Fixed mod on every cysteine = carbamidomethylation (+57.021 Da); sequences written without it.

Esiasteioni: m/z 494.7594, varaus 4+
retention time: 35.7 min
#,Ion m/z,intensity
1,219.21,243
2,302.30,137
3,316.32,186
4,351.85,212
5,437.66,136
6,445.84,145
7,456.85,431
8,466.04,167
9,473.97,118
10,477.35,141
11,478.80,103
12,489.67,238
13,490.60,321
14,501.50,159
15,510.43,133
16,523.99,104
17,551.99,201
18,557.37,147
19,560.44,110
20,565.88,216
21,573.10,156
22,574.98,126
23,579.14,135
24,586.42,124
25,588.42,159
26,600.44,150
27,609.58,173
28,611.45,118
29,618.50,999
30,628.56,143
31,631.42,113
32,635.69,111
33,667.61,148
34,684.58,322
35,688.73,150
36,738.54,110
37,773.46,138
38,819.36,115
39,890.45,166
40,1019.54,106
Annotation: 501.50 [y4], 600.44 [y5 +V], 523.99 [y9 2+], 588.42 [y10 2+ +E], 631.42 [b5], 316.32 [b5 2+], 351.85 [b6 2+ +A], 466.04 [b8 2+ +VE], 551.99 [b10 2+ +GD], 688.73 [b12 2+ +CN], 738.54 [b13 2+ +V], 573.10 [b15 3+ +KL], 456.85 [b8-H2O 2+], 773.46 [a7], 490.60 [parent-H2O 4+]
Proposed peptides: {"ARHEHAVEGDCNVKLLK": 0.99}
Formula: C83H138N28O26S; Calculated mass: 1975.0058 Da; Bond coverage: 8 of 16; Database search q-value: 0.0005

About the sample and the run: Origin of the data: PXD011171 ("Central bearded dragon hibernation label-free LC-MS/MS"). The analysed material came from Pogona vitticeps. The peptides come from proteins digested with trypsin. MS used: Orbitrap Fusion Lumos. Fragment m/z values are accurate only to about 0.5.